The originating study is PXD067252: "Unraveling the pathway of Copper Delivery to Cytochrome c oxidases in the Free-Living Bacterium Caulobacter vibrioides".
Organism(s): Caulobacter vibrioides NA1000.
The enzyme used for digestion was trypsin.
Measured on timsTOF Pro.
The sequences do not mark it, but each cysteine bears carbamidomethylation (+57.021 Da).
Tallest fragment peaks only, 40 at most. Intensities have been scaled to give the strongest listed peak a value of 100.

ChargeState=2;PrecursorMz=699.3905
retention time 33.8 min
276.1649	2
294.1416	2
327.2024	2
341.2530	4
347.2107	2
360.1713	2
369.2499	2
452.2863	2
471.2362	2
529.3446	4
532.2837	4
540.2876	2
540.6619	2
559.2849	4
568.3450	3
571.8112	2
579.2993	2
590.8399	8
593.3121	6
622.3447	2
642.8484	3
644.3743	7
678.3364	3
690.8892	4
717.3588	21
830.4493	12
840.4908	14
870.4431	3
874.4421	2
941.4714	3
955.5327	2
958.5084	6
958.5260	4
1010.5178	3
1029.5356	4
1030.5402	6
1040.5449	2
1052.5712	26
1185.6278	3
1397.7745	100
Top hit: ALALAQLGQSQAAR, 90%
Modified residues: none
Formula: C59H104N20O19
Mass error: -8.7 ppm
Cleavages seen: 6 of 13
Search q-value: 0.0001
From protein: histidine kinase (CCNA_03171, A0A0H3CCG2)
Position in protein: 314-327
Residues whose order the peaks leave open: A1-A3, G8-Q9, S10-R14
Fragment annotation:
- 532.28: y5
- 717.36: y7
- 830.45: y8
- 958.51: y9
- 1029.54: y10
- 571.81: y11(2+)
- 369.25: b4
- 568.35: b6
- 941.47: y9-NH3
- 471.24: y9-NH3(2+)
- 341.25: a4
- 690.89: parent-NH3(2+)
- 1030.54: y10 M+1
Likely interfering peptide: AFKPDPVDAGLIR, charge 2, m/z 699.89; its peaks: b3 347.21, y5 529.34, b5 559.28, y6 644.37, y8 840.49, y10 1052.57